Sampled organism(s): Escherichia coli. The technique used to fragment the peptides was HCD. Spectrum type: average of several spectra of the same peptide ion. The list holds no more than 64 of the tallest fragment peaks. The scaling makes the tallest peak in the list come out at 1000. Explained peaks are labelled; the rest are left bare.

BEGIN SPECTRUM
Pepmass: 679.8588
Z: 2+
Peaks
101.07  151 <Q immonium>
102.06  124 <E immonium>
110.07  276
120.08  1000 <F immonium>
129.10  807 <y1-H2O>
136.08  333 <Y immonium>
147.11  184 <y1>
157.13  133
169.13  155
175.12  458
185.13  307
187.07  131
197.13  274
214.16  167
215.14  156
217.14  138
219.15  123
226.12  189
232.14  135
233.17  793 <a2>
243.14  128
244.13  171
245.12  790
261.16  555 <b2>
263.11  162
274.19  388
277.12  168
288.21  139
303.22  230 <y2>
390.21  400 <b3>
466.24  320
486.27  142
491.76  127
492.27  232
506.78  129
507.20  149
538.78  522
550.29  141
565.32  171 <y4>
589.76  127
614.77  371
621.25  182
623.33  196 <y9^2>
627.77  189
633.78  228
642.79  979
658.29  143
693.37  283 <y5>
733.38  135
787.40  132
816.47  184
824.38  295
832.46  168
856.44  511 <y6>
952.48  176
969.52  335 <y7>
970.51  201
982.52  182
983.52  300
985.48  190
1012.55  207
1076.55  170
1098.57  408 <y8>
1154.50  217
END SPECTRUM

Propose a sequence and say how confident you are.
LFELYQFDRK
Confidence: 99%

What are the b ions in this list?
b2 and b3.